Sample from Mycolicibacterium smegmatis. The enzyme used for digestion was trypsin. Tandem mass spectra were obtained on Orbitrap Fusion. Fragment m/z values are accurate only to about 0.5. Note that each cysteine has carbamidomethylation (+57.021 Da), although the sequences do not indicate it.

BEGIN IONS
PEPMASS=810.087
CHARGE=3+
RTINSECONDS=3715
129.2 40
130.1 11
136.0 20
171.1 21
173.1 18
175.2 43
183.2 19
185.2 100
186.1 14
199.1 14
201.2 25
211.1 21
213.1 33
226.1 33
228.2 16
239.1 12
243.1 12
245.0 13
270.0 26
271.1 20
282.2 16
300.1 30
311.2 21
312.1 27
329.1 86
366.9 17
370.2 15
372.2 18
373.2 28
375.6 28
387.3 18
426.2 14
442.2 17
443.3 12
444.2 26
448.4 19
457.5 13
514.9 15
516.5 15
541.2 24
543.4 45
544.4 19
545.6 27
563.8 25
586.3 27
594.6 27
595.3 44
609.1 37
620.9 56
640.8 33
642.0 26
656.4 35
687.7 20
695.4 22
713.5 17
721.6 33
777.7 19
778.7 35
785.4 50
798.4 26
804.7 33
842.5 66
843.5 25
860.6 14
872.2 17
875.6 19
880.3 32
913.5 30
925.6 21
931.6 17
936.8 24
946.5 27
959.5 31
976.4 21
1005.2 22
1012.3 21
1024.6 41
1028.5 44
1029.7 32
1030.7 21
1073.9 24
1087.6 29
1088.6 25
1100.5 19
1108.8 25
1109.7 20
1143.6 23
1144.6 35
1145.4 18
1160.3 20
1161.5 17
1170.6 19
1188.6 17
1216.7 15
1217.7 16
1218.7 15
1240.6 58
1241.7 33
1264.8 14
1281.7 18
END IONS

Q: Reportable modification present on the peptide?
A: No, none.

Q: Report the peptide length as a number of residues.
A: 22 amino acid residues.

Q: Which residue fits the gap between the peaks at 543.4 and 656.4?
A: Here the gap is 113.0, a match for leucine or isoleucine (L/I) with its residue mass of 113.1.

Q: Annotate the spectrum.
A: y1 at 175.2, y3 at 329.1, y5 at 543.4, y6 at 656.4, y7 at 785.4, y8 at 842.5, y10 at 1028.5, y10++ at 514.9, y11 at 1143.6, y12 at 1240.6, y12++ at 620.9, y17++ at 936.8, y20++ at 1108.8, b2 at 213.1, b8 at 959.5, b9 at 1087.6, b10 at 1188.6, y3-H2O at 311.2, b6-H2O at 695.4, b10-H2O at 1170.6, a2 at 185.2, b4 or y4 at 442.2, y8 M+1 at 843.5, y10 M+1 at 1029.7, b9 M+1 at 1088.6, y12 M+1 at 1241.7

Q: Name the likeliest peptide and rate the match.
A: VLNDDRVFKTPDGEGELTLPGR
How sure: 0.99

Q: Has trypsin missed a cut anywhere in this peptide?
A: 2 left uncut: after R6 and K9.

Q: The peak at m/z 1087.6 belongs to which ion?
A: Peak m/z 1087.6 -> b9: the first 9 residues (VLNDDRVFK), charge 1+.

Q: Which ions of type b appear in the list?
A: b2, b8, b9 and b10.